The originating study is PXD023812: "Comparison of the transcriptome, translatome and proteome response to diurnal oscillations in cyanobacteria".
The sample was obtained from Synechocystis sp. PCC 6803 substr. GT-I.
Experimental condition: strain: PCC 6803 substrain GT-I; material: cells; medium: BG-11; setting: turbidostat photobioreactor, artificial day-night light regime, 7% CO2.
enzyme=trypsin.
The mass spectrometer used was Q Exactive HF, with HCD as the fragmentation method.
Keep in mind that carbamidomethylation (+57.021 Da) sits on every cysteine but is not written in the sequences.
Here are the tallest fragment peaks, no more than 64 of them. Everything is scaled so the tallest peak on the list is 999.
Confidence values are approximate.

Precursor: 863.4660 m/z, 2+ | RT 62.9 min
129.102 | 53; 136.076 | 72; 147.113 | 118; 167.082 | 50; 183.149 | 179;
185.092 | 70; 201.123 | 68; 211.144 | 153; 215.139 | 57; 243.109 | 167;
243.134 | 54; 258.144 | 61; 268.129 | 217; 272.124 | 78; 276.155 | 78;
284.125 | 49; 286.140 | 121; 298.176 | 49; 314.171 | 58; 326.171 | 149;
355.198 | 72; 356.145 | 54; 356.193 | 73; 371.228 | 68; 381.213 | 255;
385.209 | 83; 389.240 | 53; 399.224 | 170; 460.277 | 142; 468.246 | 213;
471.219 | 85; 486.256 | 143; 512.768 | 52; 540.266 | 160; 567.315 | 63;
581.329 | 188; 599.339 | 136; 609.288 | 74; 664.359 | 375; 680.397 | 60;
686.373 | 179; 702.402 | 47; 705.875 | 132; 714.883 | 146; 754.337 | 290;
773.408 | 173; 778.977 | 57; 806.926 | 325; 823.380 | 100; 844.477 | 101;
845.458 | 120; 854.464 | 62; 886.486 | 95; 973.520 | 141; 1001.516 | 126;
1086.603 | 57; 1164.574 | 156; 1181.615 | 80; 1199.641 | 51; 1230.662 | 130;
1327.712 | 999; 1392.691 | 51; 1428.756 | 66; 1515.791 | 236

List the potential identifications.
IPSTPGSLEAALEALEK - very high

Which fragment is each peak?
147.113 (y1); 276.155 (y2); 389.240 (y3); 460.277 (y4); 702.402 (y6); 844.477 (y8); 973.520 (y9); 1086.603 (y10); 1230.662 (y12); 1327.712 (y13); 664.359 (y13 2+); 1428.756 (y14); 714.883 (y14 2+); 1515.791 (y15); 806.926 (y16 2+); 211.144 (b2); 298.176 (b3); 399.224 (b4); 129.102 (y1-H2O); 258.144 (y2-H2O); 371.228 (y3-H2O); 705.875 (y14-H2O 2+); 381.213 (b4-H2O); 183.149 (a2); 854.464 (precursor-H2O 2+); 167.082 (internal PS-H2O); 185.092 (internal PS); 201.123 (internal SL); 215.139 (internal LE-CO); 243.134 (internal LE); 268.129 (internal PST-H2O); 272.124 (internal EAA); 286.140 (internal PST); 314.171 (internal LEA); 355.198 (internal PGSL); 385.209 (internal LEAA)

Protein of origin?
Glutamine synthetase (glnA, P77961), residues 411 to 427.

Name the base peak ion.
Peak m/z 1327.712 -> y13: the last 13 residues (PGSLEAALEALEK), charge 1+.